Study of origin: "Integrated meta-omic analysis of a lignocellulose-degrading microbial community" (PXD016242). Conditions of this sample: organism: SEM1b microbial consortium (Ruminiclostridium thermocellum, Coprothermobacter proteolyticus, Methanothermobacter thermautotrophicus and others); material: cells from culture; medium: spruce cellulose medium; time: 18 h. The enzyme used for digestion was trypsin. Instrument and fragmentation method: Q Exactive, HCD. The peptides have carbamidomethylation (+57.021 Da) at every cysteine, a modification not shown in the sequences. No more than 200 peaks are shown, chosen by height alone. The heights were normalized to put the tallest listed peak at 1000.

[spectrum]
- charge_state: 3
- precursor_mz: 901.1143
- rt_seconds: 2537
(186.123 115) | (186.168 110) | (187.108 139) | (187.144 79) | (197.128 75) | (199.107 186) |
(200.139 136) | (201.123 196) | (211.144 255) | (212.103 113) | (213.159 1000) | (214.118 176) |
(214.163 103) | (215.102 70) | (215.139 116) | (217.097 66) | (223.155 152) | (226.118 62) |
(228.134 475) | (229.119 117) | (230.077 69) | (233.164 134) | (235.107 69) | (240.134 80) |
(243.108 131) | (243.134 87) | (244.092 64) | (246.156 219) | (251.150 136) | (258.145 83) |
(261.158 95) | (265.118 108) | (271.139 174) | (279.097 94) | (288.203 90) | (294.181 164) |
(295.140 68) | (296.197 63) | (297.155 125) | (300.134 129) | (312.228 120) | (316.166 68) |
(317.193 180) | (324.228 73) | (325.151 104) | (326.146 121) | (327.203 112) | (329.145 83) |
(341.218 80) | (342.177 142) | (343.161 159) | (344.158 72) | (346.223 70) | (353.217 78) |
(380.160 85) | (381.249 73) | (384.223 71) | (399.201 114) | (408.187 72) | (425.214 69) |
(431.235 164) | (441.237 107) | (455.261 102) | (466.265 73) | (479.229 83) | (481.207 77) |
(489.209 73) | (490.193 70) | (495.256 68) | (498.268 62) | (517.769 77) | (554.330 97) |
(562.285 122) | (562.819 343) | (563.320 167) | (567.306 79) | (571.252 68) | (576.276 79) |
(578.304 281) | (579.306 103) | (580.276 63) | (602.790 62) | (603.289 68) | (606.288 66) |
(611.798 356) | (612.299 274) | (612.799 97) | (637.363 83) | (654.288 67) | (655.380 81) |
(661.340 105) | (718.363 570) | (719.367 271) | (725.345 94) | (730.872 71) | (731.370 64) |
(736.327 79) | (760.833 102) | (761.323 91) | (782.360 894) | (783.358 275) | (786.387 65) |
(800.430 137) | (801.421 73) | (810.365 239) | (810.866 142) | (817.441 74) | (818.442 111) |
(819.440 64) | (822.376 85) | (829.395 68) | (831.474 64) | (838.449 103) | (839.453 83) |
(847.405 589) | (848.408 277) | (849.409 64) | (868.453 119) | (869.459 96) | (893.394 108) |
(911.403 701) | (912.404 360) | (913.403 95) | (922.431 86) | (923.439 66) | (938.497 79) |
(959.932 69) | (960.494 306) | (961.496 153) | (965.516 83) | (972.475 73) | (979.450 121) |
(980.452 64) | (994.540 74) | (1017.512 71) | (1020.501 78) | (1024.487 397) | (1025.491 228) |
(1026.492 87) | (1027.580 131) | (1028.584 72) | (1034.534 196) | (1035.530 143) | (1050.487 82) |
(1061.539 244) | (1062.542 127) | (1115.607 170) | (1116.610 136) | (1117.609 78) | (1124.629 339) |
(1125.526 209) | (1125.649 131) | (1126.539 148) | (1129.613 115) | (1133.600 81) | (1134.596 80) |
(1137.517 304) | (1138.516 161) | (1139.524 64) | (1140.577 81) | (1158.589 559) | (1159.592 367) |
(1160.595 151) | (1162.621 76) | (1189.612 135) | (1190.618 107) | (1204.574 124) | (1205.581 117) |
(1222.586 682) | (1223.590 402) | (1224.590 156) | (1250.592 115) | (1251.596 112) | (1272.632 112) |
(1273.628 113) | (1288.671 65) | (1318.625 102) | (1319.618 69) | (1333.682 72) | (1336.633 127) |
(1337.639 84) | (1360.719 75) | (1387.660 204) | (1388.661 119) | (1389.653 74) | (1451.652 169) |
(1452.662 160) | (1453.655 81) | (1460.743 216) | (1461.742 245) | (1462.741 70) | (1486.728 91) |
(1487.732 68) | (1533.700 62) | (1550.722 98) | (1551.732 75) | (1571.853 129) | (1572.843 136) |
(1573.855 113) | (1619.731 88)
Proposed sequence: VIVNGATYFSVVDNPTLEGM(ox)FNAAR
Assignment confidence: confident
Could also be: none
Modifications: oxidation on M20; Mass error: -0.3 ppm; Matched intensity: 56%; Bond coverage: 19 of 24; From protein: TldD protein (tldD, B5Y9Y2); Protein's organism: Coprothermobacter proteolyticus; Neutral mass: 2700.321 Da; Residues whose order the peaks leave open: V1-I2, N4-A6, S10-V11, A24-R25
Identified fragments:
mz,ion
213.16,b2
214.16,b2 iso1
243.11,int NGA
246.16,y2
271.14,int VNG
312.23,b3
317.19,y3
327.20,int IVN
329.15,int VDN
342.18,int VNGA
344.16,int NGAT
384.22,int IVNG
431.24,y4
441.24,int PTLE
466.27,b5-NH3
554.33,b6
578.30,y5
579.31,y5 iso1
602.79,y11-H2O++
603.29,y11-NH3++
611.80,y11++
612.30,y11++ iso1
612.80,y11++ iso2
637.36,b7-H2O
655.38,b7
661.34,y6-CH4SO
718.36,y7-CH4SO
719.37,y7-CH4SO iso1
725.35,y6
782.36,y7
783.36,y7 iso1
800.43,b8-H2O
818.44,b8
819.44,b8 iso1
847.41,y8-CH4SO
848.41,y8-CH4SO iso1
849.41,y8-CH4SO iso2
893.39,y8-H2O
911.40,y8
912.40,y8 iso1
913.40,y8 iso2
960.49,y9-CH4SO
961.50,y9-CH4SO iso1
965.52,b9
1024.49,y9
1025.49,y9 iso1
1026.49,y9 iso2
1034.53,b10-H2O
1035.53,b10-H2O iso1
1061.54,y10-CH4SO
1062.54,y10-CH4SO iso1
1125.53,y10
1126.54,y10 iso1
1133.60,b11-H2O
1134.60,b11-H2O iso1
1158.59,y11-CH4SO
1159.59,y11-CH4SO iso1
1160.60,y11-CH4SO iso2
1204.57,y11-H2O
1205.58,y11-H2O iso1
1222.59,y11
1223.59,y11 iso1
1224.59,y11 iso2
1272.63,y12-CH4SO
1273.63,y12-CH4SO iso1
1318.63,y12-H2O
1319.62,y12-H2O iso1
1336.63,y12
1337.64,y12 iso1
1387.66,y13-CH4SO
1388.66,y13-CH4SO iso1
1389.65,y13-CH4SO iso2
1451.65,y13
1452.66,y13 iso1
1453.66,y13 iso2
1461.74,b14-H2O
1462.74,b14-H2O iso1
1486.73,y14-CH4SO
1487.73,y14-CH4SO iso1
1533.70,y14-NH3
1550.72,y14
1551.73,y14 iso1
Further peaks fit a co-eluting peptide: LNIPIISAGMDTVTEAR, charge 2, m/z 900.98; its peaks: b2 228.13, b3 341.22, y8 922.43, y9 979.45, y10 1050.49, y11 1137.52, y14 1460.74